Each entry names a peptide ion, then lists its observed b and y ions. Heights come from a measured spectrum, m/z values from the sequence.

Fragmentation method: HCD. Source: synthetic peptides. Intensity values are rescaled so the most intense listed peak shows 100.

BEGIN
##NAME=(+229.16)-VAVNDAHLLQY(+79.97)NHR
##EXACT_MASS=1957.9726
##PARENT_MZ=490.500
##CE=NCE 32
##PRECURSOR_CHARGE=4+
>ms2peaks
400.28   100 (b2), 499.34   50 (b3), 728.41   50 (b5), 175.12   48 (y1)
387.52   39 (y8^3+), 468.76   38 (b7^2+), 730.83   33 (y11^2+), 799.45   31 (b6)
525.30   27 (b8^2+), 329.24   26 (b1), 580.77   26 (y8^2+), 669.25   26 (y4)
910.39   26 (y6), 411.20   25 (y9^3+), 797.31   23 (y5), 455.70   22 (y6^2+)
512.24   22 (y7^2+), 616.29   21 (y9^2+), 673.80   21 (y10^2+), 312.18   16 (y2)
613.39   13 (b4), 426.22   10 (y3)
END

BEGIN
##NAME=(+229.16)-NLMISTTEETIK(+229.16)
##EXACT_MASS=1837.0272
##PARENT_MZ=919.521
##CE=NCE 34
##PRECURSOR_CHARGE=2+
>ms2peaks
588.34   100 (b3), 376.28   96 (y1), 457.30   77 (b2), 344.21   68 (b1)
701.42   61 (b4), 1137.62   52 (y8), 590.41   28 (y3), 489.36   26 (y2)
1250.70   26 (y9), 719.45   25 (y4), 788.45   24 (b5), 949.54   19 (y6)
1050.59   19 (y7), 1119.59   15 (b8), 1381.74   15 (y10), 1248.63   14 (b9)
848.49   12 (y5), 889.50   12 (b6), 1349.68   9 (b10), 990.55   8 (b7)
1494.83   7 (y11), 1462.77   6 (b11)
END

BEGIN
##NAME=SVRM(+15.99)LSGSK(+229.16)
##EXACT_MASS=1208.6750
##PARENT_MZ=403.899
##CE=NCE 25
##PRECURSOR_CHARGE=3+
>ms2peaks
520.33   100 (y3), 343.21   69 (b3), 376.28   47 (y1), 463.31   32 (y2)
512.29   32 (y7^2+), 607.36   31 (y4), 345.68   22 (b6^2+), 603.33   18 (b5)
490.24   15 (b4), 245.63   14 (b4^2+), 232.16   12 (y2^2+), 690.36   12 (b6)
187.11   7 (b2), 302.17   7 (b5^2+), 172.11   6 (b3^2+), 374.19   6 (b7^2+)
747.38   6 (b7), 561.83   3 (y8^2+), 260.67   2 (y3^2+), 304.18   2 (y4^2+)
END

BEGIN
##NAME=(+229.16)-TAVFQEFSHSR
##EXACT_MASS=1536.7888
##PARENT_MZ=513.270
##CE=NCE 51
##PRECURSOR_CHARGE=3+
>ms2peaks
402.26   100 (b2), 331.22   52 (b1), 501.32   48 (b3), 175.12   16 (y1)
262.15   12 (y2), 486.24   10 (y4), 648.39   6 (b4), 399.21   5 (y3)
633.31   5 (y5), 200.11   3 (y3^2+), 762.35   2 (y6)
END